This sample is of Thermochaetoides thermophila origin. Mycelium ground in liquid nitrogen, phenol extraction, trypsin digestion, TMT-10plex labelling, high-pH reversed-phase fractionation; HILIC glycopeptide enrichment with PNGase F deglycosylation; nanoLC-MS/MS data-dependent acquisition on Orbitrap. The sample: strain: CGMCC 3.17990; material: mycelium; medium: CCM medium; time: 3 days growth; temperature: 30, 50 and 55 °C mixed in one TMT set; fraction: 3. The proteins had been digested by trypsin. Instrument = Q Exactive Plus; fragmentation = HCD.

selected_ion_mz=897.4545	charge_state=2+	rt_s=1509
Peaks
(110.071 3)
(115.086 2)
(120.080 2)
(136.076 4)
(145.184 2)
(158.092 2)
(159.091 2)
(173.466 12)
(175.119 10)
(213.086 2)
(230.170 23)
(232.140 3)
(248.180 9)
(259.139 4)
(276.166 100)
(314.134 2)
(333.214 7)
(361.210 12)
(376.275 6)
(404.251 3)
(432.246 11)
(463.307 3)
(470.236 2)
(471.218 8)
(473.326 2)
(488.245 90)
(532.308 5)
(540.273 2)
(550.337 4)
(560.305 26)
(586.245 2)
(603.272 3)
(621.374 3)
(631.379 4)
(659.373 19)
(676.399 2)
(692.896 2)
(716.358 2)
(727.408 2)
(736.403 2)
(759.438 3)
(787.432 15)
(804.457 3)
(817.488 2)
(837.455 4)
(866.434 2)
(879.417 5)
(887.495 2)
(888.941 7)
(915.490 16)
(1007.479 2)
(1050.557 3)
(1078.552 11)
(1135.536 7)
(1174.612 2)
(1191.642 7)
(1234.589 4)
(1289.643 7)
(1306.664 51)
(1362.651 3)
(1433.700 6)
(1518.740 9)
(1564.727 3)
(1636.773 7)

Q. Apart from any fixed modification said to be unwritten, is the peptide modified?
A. Yes: a TMT 6/10/11-plex tag on the N-terminus.

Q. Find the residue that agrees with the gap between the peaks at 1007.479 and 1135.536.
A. They sit 128.057 apart, and that matches glutamine (Q) (residue mass 128.059).

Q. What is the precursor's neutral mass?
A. The value is 1792.894 Da, the product of (m/z − 1.00728) and 2.

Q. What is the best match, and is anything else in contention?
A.
1) [+229.1629]-MAQVQQYLDPDTR 99%

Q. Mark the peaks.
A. immonium Y at 136.076, y1-NH3 at 158.092, y1 at 175.119, internal-DP at 213.086, intact tag at 230.170, y2-NH3 at 259.139, y2 at 276.166, internal-PDT at 314.134, a1 at 333.214, b1 at 361.210, a2 at 404.251, b2 at 432.246, y4-H2O at 470.236, y4-NH3 at 471.218, y4 at 488.245, a3 at 532.308, b3 at 560.305, y5-NH3 at 586.245, y5 at 603.272, a4 at 631.379, b4 at 659.373, y6 at 716.358, a5 at 759.438, b5 at 787.432, y7 at 879.417, a6 at 887.495, precursor-NH3²⁺ at 888.941, b6 at 915.490, y8 at 1007.479, a7 at 1050.557, b7 at 1078.552, y9 at 1135.536, b8-NH3 at 1174.612, b8 at 1191.642, b9-NH3 at 1289.643, b9 at 1306.664, y11 at 1362.651, y12 at 1433.700, b11 at 1518.740

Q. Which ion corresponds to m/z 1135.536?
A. You are looking at y9 at m/z 1135.536, which corresponds to the last 9 residues (QQYLDPDTR), charge 1+.